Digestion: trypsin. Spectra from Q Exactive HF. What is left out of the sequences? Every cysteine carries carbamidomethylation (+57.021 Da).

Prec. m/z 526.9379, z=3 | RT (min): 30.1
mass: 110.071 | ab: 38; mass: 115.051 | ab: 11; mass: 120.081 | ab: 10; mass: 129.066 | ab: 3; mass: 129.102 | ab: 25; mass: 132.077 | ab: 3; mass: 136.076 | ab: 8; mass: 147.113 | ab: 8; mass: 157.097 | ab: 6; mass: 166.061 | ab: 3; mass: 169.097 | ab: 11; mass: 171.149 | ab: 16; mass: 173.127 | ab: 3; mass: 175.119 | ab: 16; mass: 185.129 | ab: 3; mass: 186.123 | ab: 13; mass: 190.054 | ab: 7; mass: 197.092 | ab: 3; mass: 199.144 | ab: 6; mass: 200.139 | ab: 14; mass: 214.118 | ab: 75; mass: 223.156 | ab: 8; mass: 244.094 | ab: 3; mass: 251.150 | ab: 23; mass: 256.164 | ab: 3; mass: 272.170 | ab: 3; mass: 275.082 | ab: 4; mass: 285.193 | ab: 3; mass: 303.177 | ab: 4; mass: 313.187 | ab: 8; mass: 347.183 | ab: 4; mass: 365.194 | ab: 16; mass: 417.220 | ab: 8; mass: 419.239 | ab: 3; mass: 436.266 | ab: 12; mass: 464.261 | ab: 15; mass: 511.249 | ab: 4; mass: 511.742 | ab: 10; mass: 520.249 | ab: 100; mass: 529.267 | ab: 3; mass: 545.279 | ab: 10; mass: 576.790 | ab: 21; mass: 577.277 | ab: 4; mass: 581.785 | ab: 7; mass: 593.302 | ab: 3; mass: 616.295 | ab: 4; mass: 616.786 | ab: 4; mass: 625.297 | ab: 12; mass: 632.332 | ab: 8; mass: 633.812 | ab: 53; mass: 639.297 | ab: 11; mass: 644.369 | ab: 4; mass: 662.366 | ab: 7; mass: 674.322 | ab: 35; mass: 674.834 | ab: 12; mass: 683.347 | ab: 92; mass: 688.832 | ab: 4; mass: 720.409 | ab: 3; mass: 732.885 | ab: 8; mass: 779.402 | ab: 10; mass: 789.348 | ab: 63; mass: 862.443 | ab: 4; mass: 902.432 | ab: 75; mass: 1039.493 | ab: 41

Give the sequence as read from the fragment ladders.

Precursor m/z 526.9379, charge 3+, neutral mass 1577.792 Da.

y ions read from the C-terminal end; the starting point is water plus a proton (19.018):
y1 175.119: +156.101 = R
y2 303.177: +128.058 = Q
y3 417.220: +114.043 = N
y4 545.279: +128.059 = Q
y5 674.322: +129.043 = E
y6 789.348: +115.026 = D
y7 902.432: +113.084 = L/I
y8 1039.493: +137.061 = H
MH+ minus the last y ion: 539.31 = residues left unassigned

b series | from N-terminus | start H+ (1.007):
b ion 115.051: +114.044 = maybe N, or G + G
b ion 214.118: +99.067 = V

Across the two ladders, b 214.118 to the complement of y 1039.493: 326.20 = residues left unassigned

That gives [114.044 Da]V[326.20 Da]HLDEQNQR; these steps do not settle the rest. Leu and Ile weigh the same, so both are written L.

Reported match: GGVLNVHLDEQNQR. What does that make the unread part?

114.044 Da is GG, whose residues add up to 114.043.
326.20 Da is LNV, whose residues add up to 326.195.
The whole peptide comes to 1577.791 Da, against 1577.792 measured.

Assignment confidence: confident, 99%
Peak annotations: imm H = 110.071, b2 = 115.051, internal-GV-CO = 129.102, internal-GV = 157.097, y1 = 175.119, a3 = 186.123, b3 = 214.118, internal-HL-CO = 223.156, internal-HL = 251.150, y2 = 303.177, y3 = 417.220, internal-LNVH = 464.261, y8-H2O++ = 511.249, y8++ = 520.249, y4 = 545.279, y5 = 674.322, y11-NH3++ = 674.834, y11++ = 683.347, y12++ = 732.885, y6 = 789.348, y7 = 902.432, y8 = 1039.493